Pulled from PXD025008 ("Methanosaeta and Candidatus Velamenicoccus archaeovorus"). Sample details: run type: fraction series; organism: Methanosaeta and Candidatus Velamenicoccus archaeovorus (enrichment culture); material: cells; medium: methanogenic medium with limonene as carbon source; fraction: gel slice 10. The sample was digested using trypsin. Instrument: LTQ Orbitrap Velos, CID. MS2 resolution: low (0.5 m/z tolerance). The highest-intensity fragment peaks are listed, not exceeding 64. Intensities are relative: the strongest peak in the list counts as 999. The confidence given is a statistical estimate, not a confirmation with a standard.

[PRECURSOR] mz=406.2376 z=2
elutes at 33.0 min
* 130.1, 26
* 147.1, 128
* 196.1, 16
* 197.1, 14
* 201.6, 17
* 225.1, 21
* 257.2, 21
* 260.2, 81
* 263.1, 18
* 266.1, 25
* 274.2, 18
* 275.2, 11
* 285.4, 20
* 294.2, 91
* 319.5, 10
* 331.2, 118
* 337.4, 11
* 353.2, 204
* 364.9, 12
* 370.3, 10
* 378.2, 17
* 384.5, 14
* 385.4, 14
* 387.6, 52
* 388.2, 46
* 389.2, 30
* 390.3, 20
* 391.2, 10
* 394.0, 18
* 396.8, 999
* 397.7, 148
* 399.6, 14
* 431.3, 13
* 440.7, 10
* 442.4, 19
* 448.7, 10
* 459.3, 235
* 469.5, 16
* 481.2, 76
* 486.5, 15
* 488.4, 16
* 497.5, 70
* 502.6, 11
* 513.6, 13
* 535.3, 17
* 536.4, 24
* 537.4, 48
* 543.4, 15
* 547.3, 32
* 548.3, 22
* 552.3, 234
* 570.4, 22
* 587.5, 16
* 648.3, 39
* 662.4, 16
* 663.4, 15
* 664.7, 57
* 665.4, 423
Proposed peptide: (pyro)-QIQQALK
Confidence: 98%
PTMs: cyclisation to pyroglutamate on the N-terminus
Formula: C36H62N10O11
Calculated mass: 810.4600 Da
Bond coverage: 5 of 6
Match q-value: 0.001
Stretches of unproven order: Q1-I2
Fragment matches:
* 130.1, 26 = y1-NH3
* 147.1, 128 = y1
* 196.1, 16 = none
* 197.1, 14 = none
* 201.6, 17 = none
* 225.1, 21 = b2
* 257.2, 21 = none
* 260.2, 81 = y2
* 263.1, 18 = none
* 266.1, 25 = none
* 274.2, 18 = none
* 275.2, 11 = none
* 285.4, 20 = none
* 294.2, 91 = y5^2
* 319.5, 10 = none
* 331.2, 118 = y3
* 337.4, 11 = none
* 353.2, 204 = b3
* 364.9, 12 = none
* 370.3, 10 = none
* 378.2, 17 = none
* 384.5, 14 = none
* 385.4, 14 = none
* 387.6, 52 = none
* 388.2, 46 = none
* 389.2, 30 = none
* 390.3, 20 = none
* 391.2, 10 = none
* 394.0, 18 = none
* 396.8, 999 = p-H2O^2
* 397.7, 148 = none
* 399.6, 14 = none
* 431.3, 13 = none
* 440.7, 10 = none
* 442.4, 19 = none
* 448.7, 10 = none
* 459.3, 235 = y4
* 469.5, 16 = none
* 481.2, 76 = b4
* 486.5, 15 = none
* 488.4, 16 = none
* 497.5, 70 = none
* 502.6, 11 = none
* 513.6, 13 = none
* 535.3, 17 = none
* 536.4, 24 = none
* 537.4, 48 = none
* 543.4, 15 = none
* 547.3, 32 = none
* 548.3, 22 = none
* 552.3, 234 = b5
* 570.4, 22 = y5-NH3
* 587.5, 16 = none
* 648.3, 39 = b6-NH3
* 662.4, 16 = none
* 663.4, 15 = none
* 664.7, 57 = none
* 665.4, 423 = b6